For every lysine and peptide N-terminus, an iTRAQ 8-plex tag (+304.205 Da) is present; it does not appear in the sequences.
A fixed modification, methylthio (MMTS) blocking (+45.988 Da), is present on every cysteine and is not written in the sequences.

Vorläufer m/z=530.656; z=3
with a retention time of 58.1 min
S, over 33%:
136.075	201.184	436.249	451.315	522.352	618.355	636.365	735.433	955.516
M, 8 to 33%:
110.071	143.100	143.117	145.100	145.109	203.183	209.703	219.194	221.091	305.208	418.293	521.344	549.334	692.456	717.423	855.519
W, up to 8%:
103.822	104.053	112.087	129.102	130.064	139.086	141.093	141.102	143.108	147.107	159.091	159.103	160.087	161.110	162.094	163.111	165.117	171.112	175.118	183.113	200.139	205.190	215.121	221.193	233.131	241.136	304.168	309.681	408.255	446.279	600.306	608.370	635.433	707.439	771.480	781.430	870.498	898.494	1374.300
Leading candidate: MLSVYGIAK 0.99
Mods: only the fixed ones
Molecular formula: C59[13C]14H124N16[15N]2O18S
Calculated monoisotopic mass: 1588.9472 Da
Matched intensity: 70%
Bonds covered: 8 of 8
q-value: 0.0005
Precursor neutral mass: 1588.946 Da
Order taken from the database: none
Assignments: 451.315 y1, 522.352 y2, 635.433 y3, 692.456 y4, 855.519 y5, 436.249 b1, 549.334 b2, 636.365 b3, 735.433 b4, 898.494 b5, 955.516 b6, 618.355 b3-18, 717.423 b4-18, 408.255 a1, 521.344 a2, 608.370 a3, 707.439 a4, 870.498 a5, 143.117 int. GI-28, 171.112 int. GI, 221.091 int. YG, 104.053 imm. M, 136.075 imm. Y, 305.208 cleaved tag

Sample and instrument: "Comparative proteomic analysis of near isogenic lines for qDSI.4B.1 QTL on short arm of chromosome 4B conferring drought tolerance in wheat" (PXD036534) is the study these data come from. The material is from Triticum aestivum. Experimental condition: strain: near-isogenic line pair qDSI.4B.1-8; material: flag leaf; time: 7 days after anthesis; fraction: 8. Peptides were produced with trypsin as the protease. Mass spectrometer used: Q Exactive HF.